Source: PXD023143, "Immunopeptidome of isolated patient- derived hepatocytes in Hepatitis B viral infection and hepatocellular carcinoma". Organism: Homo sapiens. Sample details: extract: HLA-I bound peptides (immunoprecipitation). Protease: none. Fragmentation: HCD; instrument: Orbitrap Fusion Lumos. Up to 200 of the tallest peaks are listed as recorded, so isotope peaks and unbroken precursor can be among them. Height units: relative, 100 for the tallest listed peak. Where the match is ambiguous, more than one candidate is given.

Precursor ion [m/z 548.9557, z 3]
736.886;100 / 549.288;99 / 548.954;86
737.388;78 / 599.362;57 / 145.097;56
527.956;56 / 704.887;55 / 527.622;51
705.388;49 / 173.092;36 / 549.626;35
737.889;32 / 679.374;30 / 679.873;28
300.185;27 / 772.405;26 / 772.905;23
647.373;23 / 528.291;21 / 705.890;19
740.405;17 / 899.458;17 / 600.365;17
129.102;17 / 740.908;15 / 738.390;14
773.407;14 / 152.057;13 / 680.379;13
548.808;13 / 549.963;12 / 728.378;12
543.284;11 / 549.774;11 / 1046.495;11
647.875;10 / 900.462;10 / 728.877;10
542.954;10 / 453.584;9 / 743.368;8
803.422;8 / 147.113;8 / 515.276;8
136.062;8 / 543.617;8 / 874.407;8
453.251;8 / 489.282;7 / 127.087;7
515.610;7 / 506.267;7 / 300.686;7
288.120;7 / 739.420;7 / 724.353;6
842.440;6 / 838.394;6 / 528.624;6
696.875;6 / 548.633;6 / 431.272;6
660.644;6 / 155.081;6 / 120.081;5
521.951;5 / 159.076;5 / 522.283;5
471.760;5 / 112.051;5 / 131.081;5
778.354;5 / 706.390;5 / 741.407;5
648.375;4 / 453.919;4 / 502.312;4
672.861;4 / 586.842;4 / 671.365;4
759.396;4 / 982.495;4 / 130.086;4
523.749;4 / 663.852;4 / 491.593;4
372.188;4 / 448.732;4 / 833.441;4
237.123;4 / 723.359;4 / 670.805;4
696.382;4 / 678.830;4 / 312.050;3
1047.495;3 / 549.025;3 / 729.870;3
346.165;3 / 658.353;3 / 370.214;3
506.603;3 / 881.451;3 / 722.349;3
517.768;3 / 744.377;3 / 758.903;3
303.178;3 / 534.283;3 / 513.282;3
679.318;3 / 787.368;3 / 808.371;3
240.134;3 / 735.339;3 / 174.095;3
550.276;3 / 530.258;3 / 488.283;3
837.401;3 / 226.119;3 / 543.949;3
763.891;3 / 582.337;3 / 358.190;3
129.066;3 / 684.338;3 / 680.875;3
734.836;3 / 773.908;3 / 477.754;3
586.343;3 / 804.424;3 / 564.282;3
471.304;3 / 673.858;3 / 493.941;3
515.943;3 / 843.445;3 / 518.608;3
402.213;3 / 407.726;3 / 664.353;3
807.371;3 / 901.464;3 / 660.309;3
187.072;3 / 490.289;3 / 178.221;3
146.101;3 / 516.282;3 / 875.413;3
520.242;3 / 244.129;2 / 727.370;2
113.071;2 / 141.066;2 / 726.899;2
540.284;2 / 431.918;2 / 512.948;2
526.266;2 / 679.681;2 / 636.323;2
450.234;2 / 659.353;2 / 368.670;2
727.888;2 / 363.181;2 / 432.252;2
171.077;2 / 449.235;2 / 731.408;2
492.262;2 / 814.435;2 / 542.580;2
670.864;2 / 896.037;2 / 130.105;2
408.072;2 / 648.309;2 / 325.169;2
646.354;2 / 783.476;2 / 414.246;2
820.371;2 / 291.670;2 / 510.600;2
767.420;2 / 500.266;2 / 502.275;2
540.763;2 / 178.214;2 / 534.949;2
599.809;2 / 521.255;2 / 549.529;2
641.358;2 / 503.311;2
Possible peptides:
- TADGERLVGM[+15.9949]PAKRQ [99%]
Modifications: oxidation on M10; Elemental formula: C67H117N23O23S; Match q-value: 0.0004; Source protein: Stress-70 protein, mitochondrial (HSPA9, P38646); Position in protein: 94-108; Stretches of unproven order: G4-E5, R6-L7, R14-Q15
Fragment assignments: 129.066 y(1)-H2O | 145.097 a(2) | 146.101 a(2) 13C | 155.081 b(2)-H2O | 159.076 AD-CO internal | 173.092 b(2) | 174.095 b(2) 13C | 187.072 AD internal | 288.120 b(3) | 291.670 y(5)-NH3^2 | 300.185 y(5)^2 | 300.686 y(5)^2 13C | 303.178 y(2) | 363.181 b(7)-H2O^2 | 370.214 y(7)-CH4SO^2 | 372.188 b(7)^2 | 402.213 y(7)^2 | 414.246 y(3)-NH3 | 431.272 y(3) | 450.234 b(9)^2 | 453.251 y(12)^3 | 453.584 y(12)^3 13C | 453.919 y(12)^3 13C2 | 491.593 y(13)^3 | 502.312 y(4) | 503.311 y(4) 13C | 515.276 y(14)^3 | 515.610 y(14)^3 13C | 515.943 y(14)^3 13C2 | 523.749 b(10)^2 | 527.622 prec-CH4SO^3 | 527.956 prec-CH4SO^3 13C | 528.291 prec-CH4SO^3 13C2 | 528.624 prec-CH4SO^3 13C3 | 542.954 prec-H2O^3 | 543.284 prec-NH3^3 | 543.617 prec-NH3^3 13C | 543.949 prec-NH3^3 13C2 | 548.954 prec^3 | 549.288 prec^3 13C | 549.626 prec^3 13C2 | 549.963 prec^3 13C3 | 582.337 y(5)-NH3 | 586.343 y(10)^2 | 599.362 y(5) | 600.365 y(5) 13C | 647.373 y(12)-CH4SO^2 | 647.875 y(12)-CH4SO^2 13C | 648.375 y(12)-CH4SO^2 13C2 | 670.864 y(12)-NH3^2 | 679.374 y(12)^2 | 679.873 y(12)^2 13C | 680.379 y(12)^2 13C2 | 680.875 y(12)^2 13C3 | 704.887 y(13)-CH4SO^2 | 705.388 y(13)-CH4SO^2 13C | 705.890 y(13)-CH4SO^2 13C2 | 706.390 y(13)-CH4SO^2 13C3 | 727.888 y(13)-H2O^2 | 728.378 y(13)-NH3^2 | 728.877 y(13)-NH3^2 13C | 736.886 y(13)^2 | 737.388 y(13)^2 13C | 737.889 y(13)^2 13C2 | 738.390 y(13)^2 13C3 | 739.420 y(7)-CH4SO | 740.405 y(14)-CH4SO^2 | 740.908 y(14)-CH4SO^2 13C | 741.407 y(14)-CH4SO^2 13C2 | 743.368 b(7) | 744.377 b(7) 13C | 763.891 y(14)-NH3^2 | 772.405 y(14)^2 | 772.905 y(14)^2 13C | 773.407 y(14)^2 13C2 | 773.908 y(14)^2 13C3 | 803.422 y(7) | 804.424 y(7) 13C | 842.440 b(8) | 843.445 b(8) 13C | 881.451 b(9)-H2O | 899.458 b(9) | 900.462 b(9) 13C | 901.464 b(9) 13C2 | 982.495 b(10)-CH4SO | 1046.495 b(10) | 1047.495 b(10) 13C